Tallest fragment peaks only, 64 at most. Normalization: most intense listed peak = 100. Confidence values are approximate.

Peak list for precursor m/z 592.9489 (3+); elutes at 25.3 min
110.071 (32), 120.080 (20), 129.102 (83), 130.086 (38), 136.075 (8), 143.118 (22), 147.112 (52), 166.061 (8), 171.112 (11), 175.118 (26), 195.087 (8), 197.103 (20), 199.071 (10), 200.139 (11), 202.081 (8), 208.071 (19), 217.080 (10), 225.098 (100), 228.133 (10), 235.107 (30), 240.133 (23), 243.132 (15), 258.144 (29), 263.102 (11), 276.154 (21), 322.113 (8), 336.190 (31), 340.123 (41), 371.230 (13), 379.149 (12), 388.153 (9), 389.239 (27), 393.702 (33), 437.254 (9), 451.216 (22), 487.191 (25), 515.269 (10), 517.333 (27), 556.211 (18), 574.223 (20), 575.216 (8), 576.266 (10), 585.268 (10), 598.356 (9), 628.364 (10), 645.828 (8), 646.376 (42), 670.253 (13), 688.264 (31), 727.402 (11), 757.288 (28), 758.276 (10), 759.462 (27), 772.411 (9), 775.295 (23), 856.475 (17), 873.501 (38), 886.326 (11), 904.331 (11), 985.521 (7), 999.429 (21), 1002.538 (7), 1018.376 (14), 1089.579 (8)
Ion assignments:
147.112  y1
276.154  y2
389.239  y3
517.333  y4
646.376  y5
759.462  y6
873.501  y7
437.254  y7²⁺
1002.538  y8
1089.579  y9
645.828  y11²⁺
225.098  b2
340.123  b3
487.191  b4
574.223  b5
688.264  b6
775.295  b7
388.153  b7²⁺
904.331  b8
1018.376  b9
129.102  y1-H2O
130.086  y1-NH3
258.144  y2-H2O
371.230  y3-H2O
628.364  y5-H2O
856.475  y7-NH3
985.521  y8-NH3
322.113  b3-H2O
556.211  b5-H2O
670.253  b6-H2O
757.288  b7-H2O
758.276  b7-NH3
379.149  b7-H2O²⁺
886.326  b8-H2O
197.103  a2
199.071  internal SE-H2O
200.139  internal NL-CO
202.081  internal SN
217.080  internal SE
228.133  internal NL
235.107  internal FS
243.132  internal LE
263.102  internal DF
110.071  immonium H
120.080  immonium F
Matches: {"SHDFSNSENLEKLEK": 0.99}
Calculated mass: 1775.8326 Da
Error: -4.3 ppm
Cleavages seen: 13 of 14
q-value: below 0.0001

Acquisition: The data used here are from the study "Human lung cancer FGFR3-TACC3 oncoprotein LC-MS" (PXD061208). Taxon: Homo sapiens. Conditions of this sample: strain: A549; material: cell lysate immunoprecipitate; genotype: FGFR3 overexpression; extract: anti-FLAG immunoprecipitation. Protein digestion was performed with trypsin. MS/MS on Orbitrap Exploris 480, fragmentation by HCD.